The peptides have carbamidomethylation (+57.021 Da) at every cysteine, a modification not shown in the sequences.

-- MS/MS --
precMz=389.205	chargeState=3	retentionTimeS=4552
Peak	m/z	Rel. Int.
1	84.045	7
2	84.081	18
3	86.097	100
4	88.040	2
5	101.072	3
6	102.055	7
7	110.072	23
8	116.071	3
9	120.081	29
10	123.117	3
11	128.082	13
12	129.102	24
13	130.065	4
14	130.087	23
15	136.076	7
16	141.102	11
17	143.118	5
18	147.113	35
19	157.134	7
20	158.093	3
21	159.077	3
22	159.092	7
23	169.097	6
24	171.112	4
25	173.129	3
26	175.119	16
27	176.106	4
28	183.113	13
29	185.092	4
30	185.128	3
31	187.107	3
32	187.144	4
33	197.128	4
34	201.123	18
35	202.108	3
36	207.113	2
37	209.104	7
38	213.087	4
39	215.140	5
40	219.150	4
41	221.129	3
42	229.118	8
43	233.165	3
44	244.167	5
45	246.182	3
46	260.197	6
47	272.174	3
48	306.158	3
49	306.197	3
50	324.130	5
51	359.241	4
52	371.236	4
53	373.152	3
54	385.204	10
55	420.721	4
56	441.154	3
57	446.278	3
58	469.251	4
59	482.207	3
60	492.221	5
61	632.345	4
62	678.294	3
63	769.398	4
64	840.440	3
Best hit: LDPAHADWIK 0.99
Mods: none
Calculated monoisotopic mass: 1164.5928 Da
Bonds covered: 7 of 9
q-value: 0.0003
Source protein: Protein NDRG3 (ndrr-1, Q9U283)
Position in protein: 274-283
Species: Caenorhabditis elegans
Observed mass: 1164.593 Da
Residues the ladder does not order: L1-D2, A6-D7
Fragment matches:
- y1, 147.113
- y2, 260.197
- y3, 446.278
- y5, 632.345
- y6, 769.398
- y6++, 385.204
- y7, 840.440
- y7++, 420.721
- y8++, 469.251
- b2, 229.118
- y1-H2O, 129.102
- y1-NH3, 130.087
- a2, 201.123
- int PA-CO, 141.102
- int PA, 169.097
- int DP-CO, 185.092
- int AH, 209.104
- int DP, 213.087
- int PAH, 306.158
- int HAD, 324.130
- int ADW, 373.152
- int PAHAD, 492.221
- imm. K-NH3, 84.081
- imm. L/I, 86.097
- imm. D, 88.040
- imm. H, 110.072
- imm. W, 159.092

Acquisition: The study covers Caenorhabditis elegans and Homo sapiens. Proteolysis was carried out with trypsin. These are HCD spectra acquired on Q Exactive HF.